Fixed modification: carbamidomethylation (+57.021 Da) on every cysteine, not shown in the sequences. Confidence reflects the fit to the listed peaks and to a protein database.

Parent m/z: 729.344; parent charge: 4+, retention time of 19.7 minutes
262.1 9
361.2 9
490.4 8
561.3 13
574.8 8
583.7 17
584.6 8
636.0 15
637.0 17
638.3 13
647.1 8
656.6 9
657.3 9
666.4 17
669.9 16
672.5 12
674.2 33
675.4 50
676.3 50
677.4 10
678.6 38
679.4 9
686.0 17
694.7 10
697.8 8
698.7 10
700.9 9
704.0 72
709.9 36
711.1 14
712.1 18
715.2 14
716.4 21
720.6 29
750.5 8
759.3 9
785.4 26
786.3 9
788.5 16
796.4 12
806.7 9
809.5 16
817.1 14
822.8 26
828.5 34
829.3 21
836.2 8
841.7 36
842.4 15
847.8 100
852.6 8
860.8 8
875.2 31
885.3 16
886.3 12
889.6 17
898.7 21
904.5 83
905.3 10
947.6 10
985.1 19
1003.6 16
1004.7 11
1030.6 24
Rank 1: GFGLGPHGHSPTHDTIHYNTLNAEGER
Est. probability: 0.99
Runners-up: none
Intensity explained: 46%
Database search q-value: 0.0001
Protein: Uncharacterized protein (Tb08.5H5.480, Q57UJ2)
Position in protein: 1030-1056
Taxon: Trypanosoma brucei
Neutral mass: 2913.347 Da
Peaks accounted for:
262.1 9 <b3>
361.2 9 <y3>
490.4 8 <y4>
561.3 13 <y5>
574.8 8 <?>
583.7 17 <?>
584.6 8 <?>
636.0 15 <?>
637.0 17 <?>
638.3 13 <b18^3 or a7>
647.1 8 <?>
656.6 9 <?>
657.3 9 <?>
666.4 17 <b7>
669.9 16 <?>
672.5 12 <?>
674.2 33 <?>
675.4 50 <y6>
676.3 50 <b19^3>
677.4 10 <?>
678.6 38 <?>
679.4 9 <?>
686.0 17 <y18^3>
694.7 10 <?>
697.8 8 <?>
698.7 10 <?>
700.9 9 <?>
704.0 72 <?>
709.9 36 <b20^3>
711.1 14 <?>
712.1 18 <?>
715.2 14 <?>
716.4 21 <?>
720.6 29 <?>
750.5 8 <?>
759.3 9 <y13^2>
785.4 26 <?>
786.3 9 <?>
788.5 16 <y7>
796.4 12 <y21^3>
806.7 9 <b16^2>
809.5 16 <?>
817.1 14 <y14^2>
822.8 26 <?>
828.5 34 <y22^3>
829.3 21 <?>
836.2 8 <?>
841.7 36 <?>
842.4 15 <?>
847.8 100 <y23^3>
852.6 8 <?>
860.8 8 <b9>
875.2 31 <b17^2>
885.3 16 <?>
886.3 12 <?>
889.6 17 <y8>
898.7 21 <?>
904.5 83 <y25^3>
905.3 10 <?>
947.6 10 <b10 or b18-18^2>
985.1 19 <?>
1003.6 16 <y9>
1004.7 11 <y9 13C>
1030.6 24 <?>

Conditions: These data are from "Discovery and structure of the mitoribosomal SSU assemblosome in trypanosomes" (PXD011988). Species sampled: Trypanosoma brucei brucei TREU927. Conditions of this sample: strain: TREU927; material: affinity-purified mitoribosomal small subunit assembly intermediate. Protease used: trypsin. The measurements were made on LTQ Orbitrap Elite. Fragment m/z values are accurate only to about 0.5.